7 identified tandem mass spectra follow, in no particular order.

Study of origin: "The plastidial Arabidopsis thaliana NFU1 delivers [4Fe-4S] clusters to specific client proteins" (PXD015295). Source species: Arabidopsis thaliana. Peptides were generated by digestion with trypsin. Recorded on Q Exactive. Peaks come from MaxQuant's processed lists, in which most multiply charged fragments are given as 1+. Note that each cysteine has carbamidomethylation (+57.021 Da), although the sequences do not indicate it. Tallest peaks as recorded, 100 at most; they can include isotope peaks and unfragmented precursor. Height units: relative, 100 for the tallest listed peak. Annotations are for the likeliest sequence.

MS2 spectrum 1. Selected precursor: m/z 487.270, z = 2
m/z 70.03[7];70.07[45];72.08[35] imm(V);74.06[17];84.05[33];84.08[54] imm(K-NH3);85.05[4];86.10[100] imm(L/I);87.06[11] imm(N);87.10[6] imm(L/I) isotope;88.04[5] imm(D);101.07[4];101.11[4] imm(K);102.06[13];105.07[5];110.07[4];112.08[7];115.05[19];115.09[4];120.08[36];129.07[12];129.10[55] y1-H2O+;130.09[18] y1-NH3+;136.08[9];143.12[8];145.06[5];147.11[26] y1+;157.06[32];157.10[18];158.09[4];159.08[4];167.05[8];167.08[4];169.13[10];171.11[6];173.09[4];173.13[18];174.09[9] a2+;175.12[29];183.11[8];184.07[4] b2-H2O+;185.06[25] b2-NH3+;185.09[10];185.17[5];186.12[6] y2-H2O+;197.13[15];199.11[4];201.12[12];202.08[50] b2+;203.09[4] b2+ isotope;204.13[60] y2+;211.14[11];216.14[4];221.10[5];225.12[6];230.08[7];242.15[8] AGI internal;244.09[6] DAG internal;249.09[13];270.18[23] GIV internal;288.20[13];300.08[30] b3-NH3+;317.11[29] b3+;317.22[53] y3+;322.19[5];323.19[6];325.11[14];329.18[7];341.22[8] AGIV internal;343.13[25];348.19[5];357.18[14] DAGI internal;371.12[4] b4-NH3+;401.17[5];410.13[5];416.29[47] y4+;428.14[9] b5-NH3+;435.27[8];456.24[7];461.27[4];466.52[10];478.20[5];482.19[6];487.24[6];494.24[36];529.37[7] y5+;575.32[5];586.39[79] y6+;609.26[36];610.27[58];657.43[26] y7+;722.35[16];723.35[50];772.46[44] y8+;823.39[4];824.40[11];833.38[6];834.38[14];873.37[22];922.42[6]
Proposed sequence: SNDAGIVLGK
Assignment confidence: 0.99
Close rivals: none found
Modified residues: none | Precursor neutral mass: 972.525 Da | Order taken from the database: S1-N2

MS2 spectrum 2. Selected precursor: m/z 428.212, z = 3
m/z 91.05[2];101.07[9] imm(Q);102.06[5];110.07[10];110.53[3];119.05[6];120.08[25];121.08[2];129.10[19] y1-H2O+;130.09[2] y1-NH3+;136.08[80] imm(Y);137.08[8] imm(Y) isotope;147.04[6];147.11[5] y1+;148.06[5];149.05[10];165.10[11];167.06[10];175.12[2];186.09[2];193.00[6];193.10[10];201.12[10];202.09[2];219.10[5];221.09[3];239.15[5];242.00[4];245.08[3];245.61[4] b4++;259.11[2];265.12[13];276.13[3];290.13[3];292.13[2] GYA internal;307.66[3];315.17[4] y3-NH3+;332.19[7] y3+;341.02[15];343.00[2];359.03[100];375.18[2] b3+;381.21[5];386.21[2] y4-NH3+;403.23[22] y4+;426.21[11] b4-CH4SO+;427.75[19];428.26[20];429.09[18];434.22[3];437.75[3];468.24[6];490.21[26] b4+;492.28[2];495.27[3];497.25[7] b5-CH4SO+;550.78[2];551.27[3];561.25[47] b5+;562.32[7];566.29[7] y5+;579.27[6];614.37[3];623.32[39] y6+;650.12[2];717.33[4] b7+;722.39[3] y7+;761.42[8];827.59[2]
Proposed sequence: RM[Oxidation]ADAVGYAGQK
Assignment confidence: 0.99
Close rivals: none found
Modified residues: oxidation on M2 | Source protein: Oleosin 21.2 kDa (At5g40420, Q39165) | Precursor neutral mass: 1281.614 Da | Order taken from the database: R1-A3, G10-Q11

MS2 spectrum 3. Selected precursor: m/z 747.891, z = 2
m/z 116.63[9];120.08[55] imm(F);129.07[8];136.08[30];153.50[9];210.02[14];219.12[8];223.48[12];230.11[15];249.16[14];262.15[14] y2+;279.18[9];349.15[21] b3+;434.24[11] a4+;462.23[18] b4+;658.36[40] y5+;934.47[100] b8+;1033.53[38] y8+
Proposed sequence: FSNLVFEPLWSR
Assignment confidence: 0.90
Close rivals: none found
Modified residues: none | Precursor neutral mass: 1493.767 Da | Order taken from the database: F1-N3, V5-E7, L9-W10, S11-R12

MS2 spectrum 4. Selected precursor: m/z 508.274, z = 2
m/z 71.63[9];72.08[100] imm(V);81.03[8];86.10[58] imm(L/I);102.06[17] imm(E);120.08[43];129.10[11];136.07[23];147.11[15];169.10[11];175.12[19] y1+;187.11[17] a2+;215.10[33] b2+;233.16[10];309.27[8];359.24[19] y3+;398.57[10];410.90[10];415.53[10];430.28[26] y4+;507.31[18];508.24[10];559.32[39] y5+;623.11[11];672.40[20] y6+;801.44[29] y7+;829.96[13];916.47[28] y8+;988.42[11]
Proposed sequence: VDELEAALR
Assignment confidence: 0.99
Close rivals: none found
Modified residues: none | Precursor neutral mass: 1014.533 Da | Order taken from the database: A7-L8

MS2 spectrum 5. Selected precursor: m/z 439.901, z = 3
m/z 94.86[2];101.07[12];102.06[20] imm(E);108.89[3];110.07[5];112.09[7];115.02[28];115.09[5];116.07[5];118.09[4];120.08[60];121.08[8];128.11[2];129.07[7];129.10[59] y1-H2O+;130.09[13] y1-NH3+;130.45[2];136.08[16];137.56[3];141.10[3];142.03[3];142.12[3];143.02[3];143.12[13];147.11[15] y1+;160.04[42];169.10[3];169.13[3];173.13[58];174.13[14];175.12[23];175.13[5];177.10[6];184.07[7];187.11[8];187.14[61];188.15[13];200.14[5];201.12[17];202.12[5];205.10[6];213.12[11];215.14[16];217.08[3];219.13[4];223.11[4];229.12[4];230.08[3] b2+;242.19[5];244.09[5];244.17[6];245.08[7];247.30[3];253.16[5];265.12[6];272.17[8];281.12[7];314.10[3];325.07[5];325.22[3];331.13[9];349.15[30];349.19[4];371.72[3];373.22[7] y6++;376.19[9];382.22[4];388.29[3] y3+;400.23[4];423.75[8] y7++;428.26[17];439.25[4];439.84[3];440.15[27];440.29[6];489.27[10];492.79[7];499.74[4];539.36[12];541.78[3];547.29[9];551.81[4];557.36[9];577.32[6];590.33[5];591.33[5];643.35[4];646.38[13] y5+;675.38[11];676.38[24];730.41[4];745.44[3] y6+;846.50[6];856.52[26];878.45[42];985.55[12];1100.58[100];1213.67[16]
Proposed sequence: NDELTVEELKK
Assignment confidence: 0.90
Close rivals: none found
Modified residues: none | Precursor neutral mass: 1316.681 Da | Order taken from the database: N1-D2, E3-L4, L9-K10

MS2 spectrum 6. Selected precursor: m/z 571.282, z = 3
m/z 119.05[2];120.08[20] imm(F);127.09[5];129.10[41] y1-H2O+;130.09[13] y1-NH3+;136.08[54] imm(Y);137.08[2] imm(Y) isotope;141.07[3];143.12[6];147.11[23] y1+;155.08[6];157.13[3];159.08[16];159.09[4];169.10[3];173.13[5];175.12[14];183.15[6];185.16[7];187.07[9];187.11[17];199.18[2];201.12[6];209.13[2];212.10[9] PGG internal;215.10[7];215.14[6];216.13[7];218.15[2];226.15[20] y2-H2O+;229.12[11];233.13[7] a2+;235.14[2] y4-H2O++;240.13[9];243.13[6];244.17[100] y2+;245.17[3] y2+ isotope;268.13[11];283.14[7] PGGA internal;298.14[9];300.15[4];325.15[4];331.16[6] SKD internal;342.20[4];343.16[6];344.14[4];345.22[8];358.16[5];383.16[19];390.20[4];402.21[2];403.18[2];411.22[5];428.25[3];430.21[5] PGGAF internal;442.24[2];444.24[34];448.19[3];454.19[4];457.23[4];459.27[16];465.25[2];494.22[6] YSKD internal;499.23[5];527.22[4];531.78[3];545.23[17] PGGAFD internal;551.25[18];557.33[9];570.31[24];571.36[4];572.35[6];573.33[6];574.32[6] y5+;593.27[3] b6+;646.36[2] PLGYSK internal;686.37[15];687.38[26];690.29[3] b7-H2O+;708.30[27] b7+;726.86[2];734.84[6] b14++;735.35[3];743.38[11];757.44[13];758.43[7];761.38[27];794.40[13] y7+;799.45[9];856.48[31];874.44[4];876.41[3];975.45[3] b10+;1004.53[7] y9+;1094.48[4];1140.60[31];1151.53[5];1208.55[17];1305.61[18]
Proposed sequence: YPGGAFDPLGYSKDPK
Assignment confidence: 0.90
Close rivals: none found
Modified residues: none | Source protein: Chlorophyll a-b binding protein 6, chloroplastic (LHCA1, Q01667) | Precursor neutral mass: 1710.824 Da | Order taken from the database: Y1-F6, P8-L9, S12-D14

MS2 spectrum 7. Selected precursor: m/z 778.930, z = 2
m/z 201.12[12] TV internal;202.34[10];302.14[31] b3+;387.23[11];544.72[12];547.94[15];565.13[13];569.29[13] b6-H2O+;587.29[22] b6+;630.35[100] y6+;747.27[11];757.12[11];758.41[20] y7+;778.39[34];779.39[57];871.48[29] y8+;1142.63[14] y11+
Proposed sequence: VSDIATVLQPGDTLK
Assignment confidence: 0.90
Close rivals: none found
Modified residues: none | Precursor neutral mass: 1555.845 Da | Order taken from the database: V1-D3, A5-T6, P10-K15